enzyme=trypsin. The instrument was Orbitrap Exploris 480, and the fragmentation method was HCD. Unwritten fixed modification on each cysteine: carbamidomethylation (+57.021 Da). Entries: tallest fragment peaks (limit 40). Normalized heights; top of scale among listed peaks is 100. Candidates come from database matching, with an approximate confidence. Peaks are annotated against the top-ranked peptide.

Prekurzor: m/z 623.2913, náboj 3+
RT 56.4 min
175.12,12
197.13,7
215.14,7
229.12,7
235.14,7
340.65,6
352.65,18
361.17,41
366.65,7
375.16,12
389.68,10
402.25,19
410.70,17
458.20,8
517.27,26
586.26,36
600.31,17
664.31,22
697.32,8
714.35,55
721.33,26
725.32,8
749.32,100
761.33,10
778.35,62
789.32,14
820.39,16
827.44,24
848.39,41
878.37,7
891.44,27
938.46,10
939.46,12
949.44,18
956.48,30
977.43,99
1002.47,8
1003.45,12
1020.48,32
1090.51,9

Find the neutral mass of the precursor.
By the relation M = (m/z − 1.00728) × 3, M is 1866.852 Da.

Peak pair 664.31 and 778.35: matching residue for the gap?
The step is 114.04; asparagine (N) has residue mass 114.04 and matches it.

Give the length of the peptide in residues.
The peptide is 15 residues long.

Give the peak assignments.
749.32 → b6
977.43 → b8
778.35 → y6
714.35 → y6-CH4SO
848.39 → b7
586.26 → b5
1020.48 → y8
956.48 → y8-CH4SO
891.44 → y7
517.27 → y4
721.33 → a6
827.44 → y7-CH4SO
664.31 → y5
402.25 → y3
949.44 → a8
600.31 → y5-CH4SO
820.39 → a7
375.16 → b6++
1003.45 → y8-NH3
175.12 → y1
389.68 → y6++
761.33 → y6-NH3
1090.51 → b9
1002.47 → y8-H2O
697.32 → y11-NH3++
458.20 → b4
366.65 → b6-NH3++
229.12 → internal VE

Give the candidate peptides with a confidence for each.
  ADRDQYVEINM[Oxidation]DNLR, probability 99%

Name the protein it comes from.
Metalloendopeptidase (RvY_07975-1, A0A1D1V6Z5, Ramazzottius varieornatus), residues 147 to 161.

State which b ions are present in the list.
b4, b5, b6, b7, b8 and b9.